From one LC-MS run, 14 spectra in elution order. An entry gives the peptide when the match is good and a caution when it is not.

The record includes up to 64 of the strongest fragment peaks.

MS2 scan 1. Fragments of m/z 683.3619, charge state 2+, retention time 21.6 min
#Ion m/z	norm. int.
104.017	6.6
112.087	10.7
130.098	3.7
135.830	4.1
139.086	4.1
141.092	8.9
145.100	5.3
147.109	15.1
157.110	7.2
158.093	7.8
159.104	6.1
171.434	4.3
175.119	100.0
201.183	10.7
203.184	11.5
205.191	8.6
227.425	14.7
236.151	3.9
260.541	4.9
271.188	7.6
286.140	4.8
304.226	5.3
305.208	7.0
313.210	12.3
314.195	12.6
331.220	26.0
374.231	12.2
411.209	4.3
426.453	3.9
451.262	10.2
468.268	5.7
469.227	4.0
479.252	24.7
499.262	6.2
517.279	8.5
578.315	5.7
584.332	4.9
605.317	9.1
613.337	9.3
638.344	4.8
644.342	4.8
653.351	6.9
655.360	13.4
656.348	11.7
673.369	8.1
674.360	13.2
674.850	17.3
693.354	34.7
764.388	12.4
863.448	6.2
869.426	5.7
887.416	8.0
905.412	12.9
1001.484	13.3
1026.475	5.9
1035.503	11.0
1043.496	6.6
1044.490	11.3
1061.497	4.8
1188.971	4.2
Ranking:
1. [iTRAQ8plex]-C[Propionamide]VDAVGDRR 0.90
Fragment assignments:
imm. R-NH3 112.09
y1-H2O 157.11
y1-NH3 158.09
y1 175.12
int(VDA) 286.14
y2-H2O 313.21
y2-NH3 314.20
y2 331.22
a1 451.26
b1 479.25
y5-H2O 584.33
y6-H2O 655.36
y6-NH3 656.35
y6 673.37
p-H2O²⁺ 674.36
p-NH3²⁺ 674.85
b3 693.35
b4 764.39
b5 863.45
b7 1035.50

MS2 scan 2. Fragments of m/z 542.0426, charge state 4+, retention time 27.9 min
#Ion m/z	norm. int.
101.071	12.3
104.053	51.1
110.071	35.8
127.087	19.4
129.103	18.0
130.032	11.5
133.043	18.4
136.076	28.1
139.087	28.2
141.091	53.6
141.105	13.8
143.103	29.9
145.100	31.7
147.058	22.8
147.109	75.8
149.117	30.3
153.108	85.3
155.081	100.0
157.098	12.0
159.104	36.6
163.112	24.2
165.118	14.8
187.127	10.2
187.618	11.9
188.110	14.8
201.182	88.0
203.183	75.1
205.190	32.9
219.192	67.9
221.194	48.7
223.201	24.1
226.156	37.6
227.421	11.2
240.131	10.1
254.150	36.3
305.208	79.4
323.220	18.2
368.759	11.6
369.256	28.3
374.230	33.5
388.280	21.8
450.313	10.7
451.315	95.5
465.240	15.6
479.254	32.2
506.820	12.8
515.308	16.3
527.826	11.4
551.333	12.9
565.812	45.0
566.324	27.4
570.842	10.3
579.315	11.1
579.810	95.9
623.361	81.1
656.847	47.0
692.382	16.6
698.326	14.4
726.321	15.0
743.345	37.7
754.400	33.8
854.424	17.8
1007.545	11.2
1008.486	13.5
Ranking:
1. [iTRAQ8plex]-C[Carbamidomethyl]SC[Propionamide]K[iTRAQ8plex]PGVMGDK[iTRAQ8plex] 0.75
Fragment assignments:
imm. M 104.05
imm. C(cam) 133.04
int(PGV) 254.15
tag ion 305.21
y1 451.32
b1 465.24
b4²⁺ 579.81
y3 623.36
b6²⁺ 656.85
a3 698.33
b3 726.32
y4 754.40
y7 1007.55

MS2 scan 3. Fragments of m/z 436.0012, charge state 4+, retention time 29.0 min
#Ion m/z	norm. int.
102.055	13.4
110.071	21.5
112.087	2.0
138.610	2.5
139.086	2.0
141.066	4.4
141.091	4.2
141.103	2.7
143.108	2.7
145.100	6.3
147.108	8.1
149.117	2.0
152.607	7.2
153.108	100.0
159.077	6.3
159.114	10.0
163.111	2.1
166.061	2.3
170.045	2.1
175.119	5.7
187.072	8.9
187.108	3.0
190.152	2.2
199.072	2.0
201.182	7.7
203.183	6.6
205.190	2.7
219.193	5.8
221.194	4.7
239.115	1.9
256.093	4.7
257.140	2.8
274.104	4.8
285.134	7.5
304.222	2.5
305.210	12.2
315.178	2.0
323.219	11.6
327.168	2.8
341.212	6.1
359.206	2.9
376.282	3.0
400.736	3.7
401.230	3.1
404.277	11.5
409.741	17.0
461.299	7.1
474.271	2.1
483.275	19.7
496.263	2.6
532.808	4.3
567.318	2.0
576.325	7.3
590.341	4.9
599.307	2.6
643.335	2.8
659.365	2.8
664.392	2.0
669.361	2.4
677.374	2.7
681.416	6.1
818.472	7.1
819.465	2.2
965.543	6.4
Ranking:
1. [iTRAQ8plex]-VGELC[Propionamide]AGK[iTRAQ8plex]ER 0.25
Fragment assignments:
imm. E 102.06
imm. R-NH3 112.09
y1 175.12
tag ion 305.21
a1 376.28
b1 404.28
b2 461.30
y7-H2O²⁺ 567.32
y7²⁺ 576.33
b3 590.34
y9²⁺ 669.36

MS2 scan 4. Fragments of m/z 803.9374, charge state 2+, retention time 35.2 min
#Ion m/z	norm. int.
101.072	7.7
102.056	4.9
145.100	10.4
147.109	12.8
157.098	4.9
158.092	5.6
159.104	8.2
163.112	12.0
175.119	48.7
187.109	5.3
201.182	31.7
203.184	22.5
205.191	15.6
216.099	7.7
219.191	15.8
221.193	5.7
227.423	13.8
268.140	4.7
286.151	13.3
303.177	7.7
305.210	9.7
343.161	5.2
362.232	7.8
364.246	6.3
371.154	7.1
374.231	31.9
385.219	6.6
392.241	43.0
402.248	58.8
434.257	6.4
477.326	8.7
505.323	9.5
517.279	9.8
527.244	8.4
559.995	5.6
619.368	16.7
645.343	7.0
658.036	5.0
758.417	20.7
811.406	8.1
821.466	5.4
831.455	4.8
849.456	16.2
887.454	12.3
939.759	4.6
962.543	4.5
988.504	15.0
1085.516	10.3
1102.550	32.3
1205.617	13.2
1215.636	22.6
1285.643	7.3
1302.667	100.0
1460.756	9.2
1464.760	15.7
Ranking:
1. [iTRAQ8plex]-SINTELQDVQR 0.99
Fragment assignments:
imm. Q 101.07
imm. E 102.06
y1-NH3 158.09
y1 175.12
int(NT) 216.10
y2-NH3 286.15
y2 303.18
tag ion 305.21
int(QDV) 343.16
a1 364.25
y3-NH3 385.22
b1 392.24
y3 402.25
a2 477.33
b2 505.32
y4 517.28
b3 619.37
y5 645.34
y6 758.42
a5 821.47
b5-H2O 831.46
b5 849.46
y7 887.45
b6 962.54
y8 988.50
y9-NH3 1085.52
y9 1102.55
b8 1205.62
y10 1215.64

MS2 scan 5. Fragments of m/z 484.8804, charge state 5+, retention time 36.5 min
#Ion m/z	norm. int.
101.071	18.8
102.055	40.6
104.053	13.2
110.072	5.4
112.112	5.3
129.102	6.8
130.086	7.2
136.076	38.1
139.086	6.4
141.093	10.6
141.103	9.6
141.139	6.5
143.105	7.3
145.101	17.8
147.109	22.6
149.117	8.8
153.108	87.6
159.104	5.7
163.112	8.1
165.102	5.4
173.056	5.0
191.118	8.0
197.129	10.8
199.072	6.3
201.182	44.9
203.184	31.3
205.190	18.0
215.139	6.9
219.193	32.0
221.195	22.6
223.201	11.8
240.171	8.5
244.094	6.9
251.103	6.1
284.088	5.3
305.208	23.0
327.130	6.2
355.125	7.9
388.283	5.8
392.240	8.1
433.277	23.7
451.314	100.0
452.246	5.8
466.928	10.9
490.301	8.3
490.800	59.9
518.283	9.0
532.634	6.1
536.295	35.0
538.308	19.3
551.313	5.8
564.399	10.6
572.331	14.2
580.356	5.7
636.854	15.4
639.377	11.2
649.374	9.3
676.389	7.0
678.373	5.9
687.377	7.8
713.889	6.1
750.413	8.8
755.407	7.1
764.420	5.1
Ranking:
1. [iTRAQ8plex]-QK[iTRAQ8plex]DYET[Dehydrated]ATLSEIK[iTRAQ8plex] 0.65
2. [iTRAQ8plex]-QK[iTRAQ8plex]DYETAT[Dehydrated]LSEIK[iTRAQ8plex] 0.15
The site of the modification is ambiguous.
Fragment assignments under the best match:
imm. Q 101.07
imm. E 102.06
imm. Y 136.08
b1 433.28
y1 451.31
b3²⁺ 490.80
y2 564.40
b4²⁺ 572.33
b5²⁺ 636.85
b6²⁺ 678.37
b7²⁺ 713.89
b8-H2O²⁺ 755.41
b8²⁺ 764.42

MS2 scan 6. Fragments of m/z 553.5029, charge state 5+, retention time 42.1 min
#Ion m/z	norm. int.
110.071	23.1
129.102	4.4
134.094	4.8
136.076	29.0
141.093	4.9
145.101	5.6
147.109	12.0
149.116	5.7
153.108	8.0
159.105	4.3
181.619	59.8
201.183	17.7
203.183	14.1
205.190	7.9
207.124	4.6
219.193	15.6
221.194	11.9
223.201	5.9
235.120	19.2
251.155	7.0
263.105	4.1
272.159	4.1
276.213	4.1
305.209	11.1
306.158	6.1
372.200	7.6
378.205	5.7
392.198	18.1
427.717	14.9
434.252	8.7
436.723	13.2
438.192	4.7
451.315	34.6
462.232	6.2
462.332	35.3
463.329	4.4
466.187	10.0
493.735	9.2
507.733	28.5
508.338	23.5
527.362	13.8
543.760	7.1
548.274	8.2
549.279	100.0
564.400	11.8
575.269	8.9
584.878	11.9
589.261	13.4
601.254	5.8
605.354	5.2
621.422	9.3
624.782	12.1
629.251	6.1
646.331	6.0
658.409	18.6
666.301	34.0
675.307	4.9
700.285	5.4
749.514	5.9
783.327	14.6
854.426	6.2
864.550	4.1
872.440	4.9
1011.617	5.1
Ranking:
1. [iTRAQ8plex]-EDPHAC[Carbamidomethyl]YATVFD[Carbamidomethyl]K[iTRAQ8plex]LK[iTRAQ8plex] 0.45
Fragment assignments:
imm. H 110.07
imm. Y 136.08
int(PH-CO) 207.12
int(PH) 235.12
int(ATV) 272.16
tag ion 305.21
b4²⁺ 392.20
b5²⁺ 427.72
b1 434.25
y1 451.32
int(PHAC[Carbamidomethyl]) 466.19
b6²⁺ 507.73
b2 549.28
y2 564.40
y4²⁺ 584.88
b7²⁺ 589.26
int(D[Carbamidomethyl]K[iTRAQ8plex]) 605.35
b8²⁺ 624.78
int(PHAC[Carbamidomethyl]Y) 629.25
b3 646.33
y5²⁺ 658.41
b9-H2O²⁺ 666.30
b9²⁺ 675.31
int(PHAC[Carbamidomethyl]YA) 700.29
b5 854.43

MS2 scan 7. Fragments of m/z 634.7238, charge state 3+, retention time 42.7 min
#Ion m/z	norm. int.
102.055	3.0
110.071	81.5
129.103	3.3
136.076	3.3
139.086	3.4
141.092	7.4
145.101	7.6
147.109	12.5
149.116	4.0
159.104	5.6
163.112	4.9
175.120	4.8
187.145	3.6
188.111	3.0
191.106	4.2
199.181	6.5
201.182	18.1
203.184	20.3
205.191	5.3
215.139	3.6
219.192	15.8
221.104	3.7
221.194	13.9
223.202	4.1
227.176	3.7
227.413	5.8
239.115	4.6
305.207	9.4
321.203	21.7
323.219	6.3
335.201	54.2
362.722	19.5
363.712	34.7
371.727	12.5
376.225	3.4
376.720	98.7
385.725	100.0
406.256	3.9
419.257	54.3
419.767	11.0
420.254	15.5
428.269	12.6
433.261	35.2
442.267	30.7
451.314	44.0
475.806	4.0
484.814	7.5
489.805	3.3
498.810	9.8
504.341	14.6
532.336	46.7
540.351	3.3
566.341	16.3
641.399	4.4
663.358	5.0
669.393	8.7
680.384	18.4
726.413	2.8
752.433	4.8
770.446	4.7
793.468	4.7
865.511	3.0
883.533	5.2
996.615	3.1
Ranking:
1. [iTRAQ8plex]-NLHTLILINN[Deamidated]K[iTRAQ8plex] 0.99
Fragment assignments:
imm. H 110.07
int(TL-CO) 187.15
int(LI-CO) 199.18
int(TL) 215.14
int(HT-H2O) 221.10
int(LI) 227.18
int(HT) 239.12
b3²⁺ 335.20
b4-H2O²⁺ 376.72
b4²⁺ 385.73
b1 419.26
b5-H2O²⁺ 433.26
b5²⁺ 442.27
y1 451.31
b6-H2O²⁺ 489.81
b6²⁺ 498.81
a2 504.34
b2 532.34
y2 566.34
a3 641.40
y3-NH3 663.36
b3 669.39
y3 680.38
b4-H2O 752.43
b4 770.45
y4 793.47
b5-H2O 865.51
b5 883.53
b6 996.62

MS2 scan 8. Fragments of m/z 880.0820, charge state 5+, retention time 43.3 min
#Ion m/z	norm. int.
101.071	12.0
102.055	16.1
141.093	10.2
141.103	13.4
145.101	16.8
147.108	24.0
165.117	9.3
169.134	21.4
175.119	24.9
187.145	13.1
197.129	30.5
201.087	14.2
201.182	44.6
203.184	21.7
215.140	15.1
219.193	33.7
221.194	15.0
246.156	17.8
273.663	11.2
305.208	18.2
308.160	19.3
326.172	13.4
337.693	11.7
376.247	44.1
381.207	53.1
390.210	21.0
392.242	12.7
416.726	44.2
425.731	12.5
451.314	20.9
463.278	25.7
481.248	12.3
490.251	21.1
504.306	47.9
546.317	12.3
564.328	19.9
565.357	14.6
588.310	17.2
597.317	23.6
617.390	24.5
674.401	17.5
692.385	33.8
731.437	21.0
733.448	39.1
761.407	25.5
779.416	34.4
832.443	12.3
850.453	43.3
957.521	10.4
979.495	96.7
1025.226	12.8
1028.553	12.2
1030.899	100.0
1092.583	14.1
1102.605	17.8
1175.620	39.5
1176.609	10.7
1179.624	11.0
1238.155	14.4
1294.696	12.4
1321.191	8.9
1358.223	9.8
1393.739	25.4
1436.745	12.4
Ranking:
1. [iTRAQ8plex]-SATQSAEITIPVTFQARAQLGGPEAGK[iTRAQ8plex]SEQPANK[iTRAQ8plex] with an M+1 precursor 0.65
2. [iTRAQ8plex]-SATQSAEITIPVTFQARAQLGGPEAGK[iTRAQ8plex]SEQ[Deamidated]PANK[iTRAQ8plex] 0.10
3. [iTRAQ8plex]-SATQSAEITIPVTFQARAQ[Deamidated]LGGPEAGK[iTRAQ8plex]SEQPANK[iTRAQ8plex] 0.05
4. [iTRAQ8plex]-SATQSAEITIPVTFQ[Deamidated]ARAQLGGPEAGK[iTRAQ8plex]SEQPANK[iTRAQ8plex] 0.05
Deamidation and a 13C precursor both add about 1 Da.
Fragment assignments under the best match:
imm. Q 101.07
imm. E 102.06
b1 392.24
y1 451.31
b2 463.28
b3-H2O 546.32
b3 564.33
y2 565.36
b4 692.39
y4 733.45
b5-H2O 761.41
b5 779.42
b6-H2O 832.44
b6 850.45
b7 979.50
b8 1092.58
b9-H2O 1175.62
b9-NH3 1176.61

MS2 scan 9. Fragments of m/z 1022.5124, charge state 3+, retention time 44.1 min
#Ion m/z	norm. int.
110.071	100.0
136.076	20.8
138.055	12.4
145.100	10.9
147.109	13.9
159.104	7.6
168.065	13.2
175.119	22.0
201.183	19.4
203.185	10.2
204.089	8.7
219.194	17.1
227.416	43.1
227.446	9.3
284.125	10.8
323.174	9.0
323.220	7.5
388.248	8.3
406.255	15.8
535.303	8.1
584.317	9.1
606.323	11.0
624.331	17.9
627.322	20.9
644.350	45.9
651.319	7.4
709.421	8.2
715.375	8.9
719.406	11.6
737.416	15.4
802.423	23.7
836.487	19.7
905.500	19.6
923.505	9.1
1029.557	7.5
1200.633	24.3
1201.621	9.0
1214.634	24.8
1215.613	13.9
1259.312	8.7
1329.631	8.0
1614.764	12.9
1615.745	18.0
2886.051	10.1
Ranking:
1. [iTRAQ8plex]-TMSIVSYNHLGNNDGQNLSAPPQFR with an M+1 precursor 0.90
Fragment assignments:
imm. H 110.07
imm. Y 136.08
y1 175.12
int(PPQ) 323.17
b1 406.26
b3-H2O 606.32
b3 624.33
y5-NH3 627.32
y5 644.35
a4 709.42
y6 715.38
b4-H2O 719.41
b4 737.42
y7 802.42
b5 836.49
b6-H2O 905.50
b6 923.51
y9 1029.56
b8 1200.63
y11 1214.63
y12 1329.63
y15 1614.76

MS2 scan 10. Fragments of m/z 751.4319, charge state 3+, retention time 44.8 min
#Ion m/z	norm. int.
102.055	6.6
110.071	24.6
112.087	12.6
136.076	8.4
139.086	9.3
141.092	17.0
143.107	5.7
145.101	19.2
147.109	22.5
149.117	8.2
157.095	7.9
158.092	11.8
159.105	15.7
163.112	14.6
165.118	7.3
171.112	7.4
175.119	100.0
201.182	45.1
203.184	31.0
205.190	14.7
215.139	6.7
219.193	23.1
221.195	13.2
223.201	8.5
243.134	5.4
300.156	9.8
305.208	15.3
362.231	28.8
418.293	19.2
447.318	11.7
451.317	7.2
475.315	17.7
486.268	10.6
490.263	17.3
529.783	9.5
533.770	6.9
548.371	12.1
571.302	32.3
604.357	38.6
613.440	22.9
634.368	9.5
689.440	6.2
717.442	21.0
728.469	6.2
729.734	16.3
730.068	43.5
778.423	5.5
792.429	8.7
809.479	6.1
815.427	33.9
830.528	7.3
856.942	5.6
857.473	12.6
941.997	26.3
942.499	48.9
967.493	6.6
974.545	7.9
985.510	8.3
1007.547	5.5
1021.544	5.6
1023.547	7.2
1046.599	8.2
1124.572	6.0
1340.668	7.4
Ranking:
1. [iTRAQ8plex]-ITDGSPSK[iTRAQ8plex]EDLLVLR with an M+1 precursor 0.65
Fragment assignments:
imm. E 102.06
imm. R-NH3 112.09
y1-NH3 158.09
y1 175.12
b1 418.29
y5 613.44
b3 634.37
y6 728.47
b5 778.42
y12²⁺ 809.48
b6-H2O 857.47

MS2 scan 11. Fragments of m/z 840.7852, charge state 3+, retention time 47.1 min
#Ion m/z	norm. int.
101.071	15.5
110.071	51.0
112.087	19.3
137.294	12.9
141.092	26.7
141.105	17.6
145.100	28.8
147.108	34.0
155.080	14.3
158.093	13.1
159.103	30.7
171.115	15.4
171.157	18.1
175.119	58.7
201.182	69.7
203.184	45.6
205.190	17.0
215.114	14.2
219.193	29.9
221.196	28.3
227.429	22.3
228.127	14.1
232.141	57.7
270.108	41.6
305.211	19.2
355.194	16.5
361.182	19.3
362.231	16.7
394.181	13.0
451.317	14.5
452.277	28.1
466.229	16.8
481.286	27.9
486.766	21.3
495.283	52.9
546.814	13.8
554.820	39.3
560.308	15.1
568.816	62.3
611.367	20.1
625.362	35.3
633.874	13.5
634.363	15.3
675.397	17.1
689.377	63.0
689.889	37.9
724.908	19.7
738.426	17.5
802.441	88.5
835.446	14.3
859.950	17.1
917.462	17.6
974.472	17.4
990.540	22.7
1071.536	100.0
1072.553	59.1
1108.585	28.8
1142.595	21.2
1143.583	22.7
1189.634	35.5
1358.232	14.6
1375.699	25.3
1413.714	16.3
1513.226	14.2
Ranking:
1. [iTRAQ8plex]-FFRPHFLQAPGDLTVQEGR with an M+1 precursor 0.98
Fragment assignments:
imm. Q 101.07
imm. H 110.07
imm. R-NH3 112.09
int(PG) 155.08
y1-NH3 158.09
y1 175.12
y2-NH3 215.11
y2 232.14
int(PGD) 270.11
tag ion 305.21
y3 361.18
b1 452.28
b5-NH3²⁺ 486.77
b5²⁺ 495.28
b6-NH3²⁺ 560.31
b6²⁺ 568.82
b7²⁺ 625.36
b8²⁺ 689.38
b9²⁺ 724.91
b3-NH3 738.43
y7 802.44
y8 917.46
y9 974.47
y10 1071.54
y11 1142.60

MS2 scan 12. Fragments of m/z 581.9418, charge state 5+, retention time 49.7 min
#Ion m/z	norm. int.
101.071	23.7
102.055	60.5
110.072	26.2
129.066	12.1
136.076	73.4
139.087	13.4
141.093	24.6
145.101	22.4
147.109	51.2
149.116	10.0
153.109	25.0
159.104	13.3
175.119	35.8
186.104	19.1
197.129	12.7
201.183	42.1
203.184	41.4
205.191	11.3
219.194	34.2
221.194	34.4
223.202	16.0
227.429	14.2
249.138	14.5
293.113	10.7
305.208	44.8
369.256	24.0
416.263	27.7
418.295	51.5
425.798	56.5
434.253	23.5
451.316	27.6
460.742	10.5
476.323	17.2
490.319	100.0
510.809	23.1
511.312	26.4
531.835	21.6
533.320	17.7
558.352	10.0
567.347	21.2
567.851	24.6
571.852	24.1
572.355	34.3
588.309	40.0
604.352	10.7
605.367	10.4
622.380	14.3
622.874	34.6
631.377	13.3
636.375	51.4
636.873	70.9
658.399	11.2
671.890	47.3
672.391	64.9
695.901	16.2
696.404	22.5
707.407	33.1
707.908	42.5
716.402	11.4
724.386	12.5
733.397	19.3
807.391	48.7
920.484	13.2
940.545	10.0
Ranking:
1. [iTRAQ8plex]-LK[iTRAQ8plex]EYEAAVEQLK[iTRAQ8plex]GDQIR with an M+3 precursor 0.99
Fragment assignments:
imm. Q 101.07
imm. E 102.06
imm. Y 136.08
y1 175.12
y3 416.26
b1 418.30
b2²⁺ 425.80
b3²⁺ 490.32
y6²⁺ 510.81
y6²⁺ isotope 511.31
y7-H2O²⁺ 558.35
y7²⁺ 567.35
y7²⁺ isotope 567.85
b4²⁺ 571.85
b4²⁺ isotope 572.36
y5 588.31
y8-H2O²⁺ 622.38
y8-NH3²⁺ 622.87
y8²⁺ 631.38
b5²⁺ 636.38
b5²⁺ isotope 636.87
b6²⁺ 671.89
b6²⁺ isotope 672.39
y9²⁺ 695.90
y9²⁺ isotope 696.40
b7²⁺ 707.41
b7²⁺ isotope 707.91

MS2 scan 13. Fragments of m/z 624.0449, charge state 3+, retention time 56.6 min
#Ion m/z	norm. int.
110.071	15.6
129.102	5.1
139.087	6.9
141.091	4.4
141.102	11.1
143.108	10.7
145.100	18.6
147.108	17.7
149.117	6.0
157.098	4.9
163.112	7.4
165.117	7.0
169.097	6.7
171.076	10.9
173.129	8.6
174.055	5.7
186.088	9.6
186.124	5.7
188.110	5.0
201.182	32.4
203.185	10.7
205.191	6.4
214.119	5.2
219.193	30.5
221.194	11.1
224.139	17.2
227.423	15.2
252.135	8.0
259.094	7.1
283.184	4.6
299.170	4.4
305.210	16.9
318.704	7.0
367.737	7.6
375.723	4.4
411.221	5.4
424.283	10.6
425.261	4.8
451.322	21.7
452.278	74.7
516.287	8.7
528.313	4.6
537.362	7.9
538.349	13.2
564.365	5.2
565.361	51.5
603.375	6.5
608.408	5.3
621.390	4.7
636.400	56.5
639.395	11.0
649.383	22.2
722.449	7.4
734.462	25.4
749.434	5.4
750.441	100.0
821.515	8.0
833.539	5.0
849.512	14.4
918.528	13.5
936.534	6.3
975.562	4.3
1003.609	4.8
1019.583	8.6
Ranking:
1. [iTRAQ8plex]-FLANVSTVLT[Dehydrated]SK[iTRAQ8plex] 0.85
Fragment assignments:
int(T[Dehydrated]S) 171.08
int(AN) 186.09
int(NV-CO) 186.12
int(NV) 214.12
int(LAN) 299.17
tag ion 305.21
y4²⁺ 367.74
a1 424.28
y1 451.32
b1 452.28
a2 537.36
y2 538.35
b2 565.36
y3-H2O 603.38
a3 608.41
y3 621.39
b3 636.40
a4 722.45
y4 734.46
b4 750.44
a5 821.52
y5 833.54
b5 849.51
b6-H2O 918.53
b6 936.53
y7-H2O 1003.61
b7-H2O 1019.58

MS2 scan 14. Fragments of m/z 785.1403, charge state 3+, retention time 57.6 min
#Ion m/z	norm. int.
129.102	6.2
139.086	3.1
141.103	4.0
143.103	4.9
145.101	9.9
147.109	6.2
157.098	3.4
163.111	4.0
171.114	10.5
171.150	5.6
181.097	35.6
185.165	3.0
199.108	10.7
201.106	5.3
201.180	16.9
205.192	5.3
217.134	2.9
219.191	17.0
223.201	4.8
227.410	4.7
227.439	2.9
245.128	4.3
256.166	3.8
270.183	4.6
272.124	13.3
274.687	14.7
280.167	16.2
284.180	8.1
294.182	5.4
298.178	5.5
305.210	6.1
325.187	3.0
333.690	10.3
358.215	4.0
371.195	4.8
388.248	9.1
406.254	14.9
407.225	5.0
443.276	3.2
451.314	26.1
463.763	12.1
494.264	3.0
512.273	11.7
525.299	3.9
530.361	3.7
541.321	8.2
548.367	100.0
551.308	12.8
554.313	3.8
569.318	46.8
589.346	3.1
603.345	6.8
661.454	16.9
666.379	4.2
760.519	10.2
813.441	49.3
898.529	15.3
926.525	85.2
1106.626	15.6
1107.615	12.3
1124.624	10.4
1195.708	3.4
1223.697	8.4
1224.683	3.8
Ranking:
1. [iTRAQ8plex]-TYPFLPTVVDGVVLPK[iTRAQ8plex] 0.99
Fragment assignments:
int(GV-CO) 129.10
int(GV) 157.10
int(PT-CO) 171.11
int(PT-H2O) 181.10
int(PT) 199.11
int(PF-CO) 217.13
int(PF) 245.13
int(GVV) 256.17
int(VDG) 272.12
y2²⁺ 274.69
tag ion 305.21
b1 406.25
y1 451.31
y2-H2O 530.36
a2 541.32
y2 548.37
b2-H2O 551.31
b2 569.32
y3 661.45
b3 666.38
y4 760.52
b4 813.44
a5 898.53
b5 926.53
b7-H2O 1106.63
b7 1124.62
b8 1223.70

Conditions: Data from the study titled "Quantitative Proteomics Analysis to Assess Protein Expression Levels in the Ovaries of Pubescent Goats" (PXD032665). Species sampled: Capra hircus. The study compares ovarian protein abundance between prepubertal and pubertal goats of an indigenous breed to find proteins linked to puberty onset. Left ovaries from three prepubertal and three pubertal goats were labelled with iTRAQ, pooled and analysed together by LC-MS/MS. Recorded for this sample: strain: Anhui white goat; material: ovary; itraq mix: prepubertal and pubertal ovaries. The digestion used trypsin. For these measurements the instrument was Q Exactive HF.